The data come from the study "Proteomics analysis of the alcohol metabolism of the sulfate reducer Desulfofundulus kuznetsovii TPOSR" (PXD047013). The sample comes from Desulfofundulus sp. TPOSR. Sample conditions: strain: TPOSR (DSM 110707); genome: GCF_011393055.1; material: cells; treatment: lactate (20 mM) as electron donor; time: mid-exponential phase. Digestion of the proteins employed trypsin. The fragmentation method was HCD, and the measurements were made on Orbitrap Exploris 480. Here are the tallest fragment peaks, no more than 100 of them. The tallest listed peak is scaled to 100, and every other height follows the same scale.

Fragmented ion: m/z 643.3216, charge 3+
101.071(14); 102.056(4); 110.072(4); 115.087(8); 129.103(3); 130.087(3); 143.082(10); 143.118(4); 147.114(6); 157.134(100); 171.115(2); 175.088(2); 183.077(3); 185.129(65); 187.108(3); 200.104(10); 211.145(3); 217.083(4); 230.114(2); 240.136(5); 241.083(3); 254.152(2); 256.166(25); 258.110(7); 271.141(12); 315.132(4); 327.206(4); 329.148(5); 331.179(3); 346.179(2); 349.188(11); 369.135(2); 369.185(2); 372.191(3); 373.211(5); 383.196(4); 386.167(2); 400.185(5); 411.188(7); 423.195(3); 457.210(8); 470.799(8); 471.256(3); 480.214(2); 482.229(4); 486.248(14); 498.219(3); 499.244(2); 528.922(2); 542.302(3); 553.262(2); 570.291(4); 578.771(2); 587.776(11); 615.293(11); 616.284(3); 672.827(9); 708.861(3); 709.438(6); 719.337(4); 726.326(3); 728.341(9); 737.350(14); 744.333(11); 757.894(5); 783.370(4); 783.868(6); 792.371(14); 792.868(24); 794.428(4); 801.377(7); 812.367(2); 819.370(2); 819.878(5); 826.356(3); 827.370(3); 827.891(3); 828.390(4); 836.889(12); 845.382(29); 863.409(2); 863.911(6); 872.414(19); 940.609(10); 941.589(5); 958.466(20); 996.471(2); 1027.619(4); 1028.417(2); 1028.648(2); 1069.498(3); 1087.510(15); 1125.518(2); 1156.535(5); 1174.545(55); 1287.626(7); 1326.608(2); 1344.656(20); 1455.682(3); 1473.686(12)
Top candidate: ALAAQEGISELTEEHW[Oxidation]K
Est. probability: 90%
Alternative assignments: none
Chemical formula: C84H130N22O30; Calculated monoisotopic mass: 1926.9323 Da; Precursor error: +5.5 ppm; Bonds covered: 15 of 16; Observed mass: 1926.943 Da
Peak assignments: 147.114 = y_1, 349.188 = y_2, 486.248 = y_3, 615.293 = y_4, 744.333 = y_5, 845.382 = y_6, 423.195 = y_6^2, 958.466 = y_7, 1087.510 = y_8, 1174.545 = y_9, 587.776 = y_9^2, 1287.626 = y_10, 1344.656 = y_11, 672.827 = y_11^2, 1473.686 = y_12, 737.350 = y_12^2, 801.377 = y_13^2, 872.414 = y_15^2, 185.129 = b_2, 256.166 = b_3, 327.206 = b_4, 129.103 = y_1-H2O, 130.087 = y_1-NH3, 331.179 = y_2-H2O, 726.326 = y_5-H2O, 827.370 = y_6-H2O, 1069.498 = y_8-H2O, 1156.535 = y_9-H2O, 578.771 = y_9-H2O^2, 1455.682 = y_12-H2O, 728.341 = y_12-H2O^2, 792.371 = y_13-H2O^2, 792.868 = y_13-NH3^2, 827.891 = y_14-H2O^2, 828.390 = y_14-NH3^2, 863.409 = y_15-H2O^2, 863.911 = y_15-NH3^2, 157.134 = a_2, 115.087 = internal AA-CO, 143.082 = internal AA, 143.118 = internal GI-CO, 171.115 = internal GI, 200.104 = internal AQ, 217.083 = internal SE, 230.114 = internal QE-CO, 258.110 = internal QE, 271.141 = internal AAQ, 315.132 = internal QEG, 329.148 = internal AQE, 386.167 = internal AQEG, 400.185 = internal AAQE, 101.071 = Q immonium, 102.056 = E immonium, 110.072 = H immonium